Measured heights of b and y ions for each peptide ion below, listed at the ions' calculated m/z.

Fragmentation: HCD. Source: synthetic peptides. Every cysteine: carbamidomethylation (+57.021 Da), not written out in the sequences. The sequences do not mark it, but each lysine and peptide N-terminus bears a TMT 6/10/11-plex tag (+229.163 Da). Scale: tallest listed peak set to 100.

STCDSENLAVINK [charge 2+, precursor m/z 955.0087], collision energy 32
317.202 27 b1
376.276 70 y1
418.250 17 b2
490.319 90 y2
578.281 10 b3
603.403 89 y3
693.307 100 b4
702.471 43 y4
773.508 51 y5
886.592 16 y6
909.382 28 b6
1000.635 22 y7
1023.425 58 b7
1129.678 10 y8
1136.509 59 b8
1207.546 75 b9
1216.710 51 y9
1306.615 68 b10
1331.737 9 y10
1419.699 34 b11
1491.767 7 y11
1533.742 12 b12
1592.815 9 y12

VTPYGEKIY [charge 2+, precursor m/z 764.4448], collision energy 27
329.239 70 b1
430.286 80 b2
549.805 4 y7++
600.329 6 y8++
617.366 42 b7++
652.423 23 y3
673.908 65 b8++
690.402 9 b4
747.424 4 b5
781.466 6 y4
838.487 22 y5
876.466 17 b6
1001.551 9 y6
1098.603 100 y7
1199.651 65 y8

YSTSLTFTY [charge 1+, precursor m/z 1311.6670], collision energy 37
182.081 2 y1
283.129 3 y2
393.234 48 b1
480.266 43 b2
581.313 50 b3
668.345 100 b4
781.429 44 b5
882.477 28 b6
1029.545 5 b7
1130.593 2 b8

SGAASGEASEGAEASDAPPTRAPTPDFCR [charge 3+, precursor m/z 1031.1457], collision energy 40
175.119 31 y1
317.202 12 b1
335.150 4 y2
374.224 13 b2
445.261 26 b3
482.218 85 y3
516.298 25 b4
560.272 2 y9++
597.245 3 y4
603.330 17 b5
659.322 4 y11++
660.351 13 b6
694.298 11 y5
707.848 20 y12++
743.367 100 y13++
789.394 36 b7
844.396 2 y15++
860.431 26 b8
879.915 7 y16++
892.398 22 y7
947.463 14 b9
963.435 20 y8
1008.466 8 y19++
1065.001 2 b21++
1076.506 13 b10
1116.503 4 y21++
1133.527 10 b11
1152.021 2 y22++
1204.564 9 b12
1220.584 2 y10
1305.609 4 b26++
1333.607 7 b13
1414.690 2 y12
1459.159 2 b28++
1485.727 4 y13
1606.703 11 b16
1677.740 1 b17

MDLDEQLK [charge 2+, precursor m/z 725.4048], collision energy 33
361.211 25 b1
376.276 60 y1
476.238 94 b2
489.360 34 y2
589.322 17 b3
617.418 31 y3
704.349 100 b4
746.461 82 y4
833.391 33 b5
861.488 27 y5
961.450 51 b6
974.572 55 y6
1074.534 32 b7
1089.599 37 y7

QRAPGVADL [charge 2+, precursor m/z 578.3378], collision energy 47
132.102 54 y1
247.129 52 y2
341.714 12 b4++
358.229 52 b1
370.224 100 b5++
419.758 38 b6++
455.277 22 b7++
512.790 34 b8++
514.330 34 b2
571.309 28 y6
585.367 12 b3
642.346 4 y7
739.441 46 b5
798.447 14 y8
838.510 14 b6
1024.574 6 b8

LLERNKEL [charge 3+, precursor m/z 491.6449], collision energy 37
132.102 31 y1
343.254 73 b1
371.245 35 b4++
428.266 13 b5++
444.777 69 y5++
456.338 100 b2
509.298 21 y6++
565.840 59 y7++
585.381 72 b3
618.402 31 y3
732.445 36 y4
855.525 18 b5

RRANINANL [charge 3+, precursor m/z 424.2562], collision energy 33
132.102 23 y1
246.145 3 y2
271.690 2 b2++
307.208 1 b3++
364.230 7 b4++
386.271 1 b1
420.772 5 b5++
477.793 89 b6++
513.312 53 b7++
570.333 100 b8++

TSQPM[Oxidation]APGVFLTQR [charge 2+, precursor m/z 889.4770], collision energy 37
175.119 36 y1
303.178 9 y2
331.218 41 b1
404.225 7 y3
418.250 55 b2
459.264 2 y8++
517.309 9 y4
546.308 100 b3
643.361 7 b4
664.378 11 y5
763.446 2 y6
790.397 7 b5
820.468 7 y7
861.434 16 b6
917.520 59 y8
988.557 27 y9
1015.508 5 b8
1114.576 5 b9
1232.646 9 y11
1261.645 2 b10

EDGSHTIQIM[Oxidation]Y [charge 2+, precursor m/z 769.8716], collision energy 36
182.081 1 y1
329.117 17 y2
359.213 7 b1
378.180 49 b5++
428.704 100 b6++
442.201 5 y3
474.240 26 b2
485.246 19 b7++
531.261 10 b3
549.275 42 b8++
605.817 4 b9++
618.293 57 b4
755.352 46 b5
856.400 25 b6
969.484 14 b7
1097.542 11 b8